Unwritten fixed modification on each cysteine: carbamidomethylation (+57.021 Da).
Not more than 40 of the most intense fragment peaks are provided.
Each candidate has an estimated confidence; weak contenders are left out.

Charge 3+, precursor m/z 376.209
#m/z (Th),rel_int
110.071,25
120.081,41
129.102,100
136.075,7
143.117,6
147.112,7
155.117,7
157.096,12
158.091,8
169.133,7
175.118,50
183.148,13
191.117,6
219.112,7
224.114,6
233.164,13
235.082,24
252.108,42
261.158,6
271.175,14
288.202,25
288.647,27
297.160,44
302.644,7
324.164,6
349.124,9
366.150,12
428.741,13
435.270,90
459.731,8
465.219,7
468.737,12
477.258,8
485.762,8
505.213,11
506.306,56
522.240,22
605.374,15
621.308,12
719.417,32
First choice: GVNHNVAFLR
Confidence: secure
Other candidates: none
Modifications: none
Elemental formula: C50H79N17O13
Calculated monoisotopic mass: 1125.6043 Da
Share of listed intensity explained: 78%
Bonds covered: 8 of 9
Species: Dictyostelium discoideum
Identified fragments:
| m/z | ion |
|---|---|
| 110.07 | imm. H |
| 120.08 | imm. F |
| 129.10 | a2 |
| 157.10 | b2 |
| 158.09 | y1-17 |
| 175.12 | y1 |
| 191.12 | internal AF-28 |
| 219.11 | internal AF |
| 224.11 | internal NH-28 |
| 233.16 | internal FL-28 |
| 252.11 | internal NH |
| 261.16 | internal FL |
| 271.18 | y2-17 |
| 288.20 | y2 |
| 302.64 | b6-17^2 |
| 366.15 | internal NHN |
| 428.74 | y7^2 |
| 435.27 | y3 |
| 465.22 | internal VNHN |
| 485.76 | y8^2 |
| 505.21 | b5-17 |
| 506.31 | y4 |
| 522.24 | b5 |
| 605.37 | y5 |
| 621.31 | b6 |
| 719.42 | y6 |

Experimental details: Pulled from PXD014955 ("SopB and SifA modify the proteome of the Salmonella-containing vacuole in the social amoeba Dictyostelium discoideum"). Organisms in this study: Dictyostelium discoideum and Salmonella enterica subsp. enterica serovar Typhimurium str. 14028S. The sample: fraction: gel slice 4. Proteins were cut into peptides with trypsin. For these measurements the instrument was Q Exactive and fragmentation was done by HCD.